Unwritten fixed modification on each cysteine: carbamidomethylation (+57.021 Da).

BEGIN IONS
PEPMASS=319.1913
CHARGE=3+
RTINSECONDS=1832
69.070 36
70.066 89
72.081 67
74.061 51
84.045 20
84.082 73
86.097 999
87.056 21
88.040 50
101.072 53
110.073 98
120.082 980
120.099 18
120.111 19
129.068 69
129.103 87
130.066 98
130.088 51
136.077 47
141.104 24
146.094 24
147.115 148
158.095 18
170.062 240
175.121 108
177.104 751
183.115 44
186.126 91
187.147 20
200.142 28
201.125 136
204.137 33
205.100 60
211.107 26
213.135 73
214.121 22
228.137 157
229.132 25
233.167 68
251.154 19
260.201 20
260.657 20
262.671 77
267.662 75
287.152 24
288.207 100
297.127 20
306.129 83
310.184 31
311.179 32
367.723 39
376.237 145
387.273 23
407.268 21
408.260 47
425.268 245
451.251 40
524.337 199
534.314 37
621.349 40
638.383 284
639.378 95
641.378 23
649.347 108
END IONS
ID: GFINVHLR
Posterior probability: 99%
Formula: C44H70N14O10
Precursor error: +12.7 ppm
Share of listed intensity explained: 68%
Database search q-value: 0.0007
Source protein: Arginine--tRNA ligase, cytoplasmic (RARS1, P54136)
Position in protein: 160-167
Species: Homo sapiens
Measured neutral mass: 954.552 Da
Specificity: one end was not made by the enzyme
Ions assigned:
- 72.081: Imm-V
- 86.097: Imm-L/I
- 87.056: Imm-N
- 110.073: Imm-H
- 120.082: Imm-F
- 158.095: y_1-NH3
- 175.121: y_1
- 177.104: a_2
- 186.126: internal-NV-CO
- 200.142: internal-IN-CO
- 205.100: b_2
- 213.135: y_3++
- 214.121: internal-NV
- 228.137: internal-IN
- 251.154: internal-HL
- 262.671: y_4++
- 288.207: y_2
- 311.179: y_5-NH3++
- 367.723: y_6-NH3++
- 376.237: y_6++
- 425.268: y_3
- 524.337: y_4
- 621.349: y_5-NH3
- 638.383: y_5

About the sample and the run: Species of origin: Homo sapiens. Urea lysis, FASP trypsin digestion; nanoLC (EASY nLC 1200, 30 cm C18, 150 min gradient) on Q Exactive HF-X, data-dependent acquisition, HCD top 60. Digestion: trypsin. Ions fragmented via HCD.